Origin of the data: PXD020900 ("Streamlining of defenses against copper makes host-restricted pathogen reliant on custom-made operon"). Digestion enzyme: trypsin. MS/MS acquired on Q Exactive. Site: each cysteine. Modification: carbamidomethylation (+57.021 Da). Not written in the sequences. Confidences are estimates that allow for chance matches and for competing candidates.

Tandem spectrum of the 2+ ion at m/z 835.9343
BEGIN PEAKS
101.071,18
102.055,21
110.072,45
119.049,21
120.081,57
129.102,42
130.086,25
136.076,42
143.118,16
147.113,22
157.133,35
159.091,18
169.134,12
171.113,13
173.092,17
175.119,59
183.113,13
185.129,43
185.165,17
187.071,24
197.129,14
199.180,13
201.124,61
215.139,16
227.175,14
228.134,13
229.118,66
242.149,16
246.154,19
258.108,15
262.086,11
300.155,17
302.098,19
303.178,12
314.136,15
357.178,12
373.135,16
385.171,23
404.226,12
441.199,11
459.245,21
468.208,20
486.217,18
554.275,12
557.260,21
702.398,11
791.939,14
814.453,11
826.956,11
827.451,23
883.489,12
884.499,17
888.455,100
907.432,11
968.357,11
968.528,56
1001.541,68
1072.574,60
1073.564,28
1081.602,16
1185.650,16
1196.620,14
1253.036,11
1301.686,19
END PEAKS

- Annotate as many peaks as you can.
  102.055,immonium E
157.133,a2
175.119,y1
185.129,b2
242.149,b3
258.108,int AGE
300.155,int DLA
302.098,int GED
303.178,y3
373.135,int AGED
404.226,y4
468.208,b5-H2O
486.217,b5
702.398,y7
888.455,y9
1001.541,y10
1072.574,y11
1185.650,y12

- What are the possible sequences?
  LAGEDLALGENALTAGR [90%]

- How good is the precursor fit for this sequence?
  The computed m/z is 835.9390; the error is therefore -5.7 ppm.

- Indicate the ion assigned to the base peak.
  At m/z 888.455: y9, corresponding to the last 9 residues (GENALTAGR), charge 1+.

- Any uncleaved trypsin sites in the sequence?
  There are none.

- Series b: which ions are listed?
  b2, b3 and b5.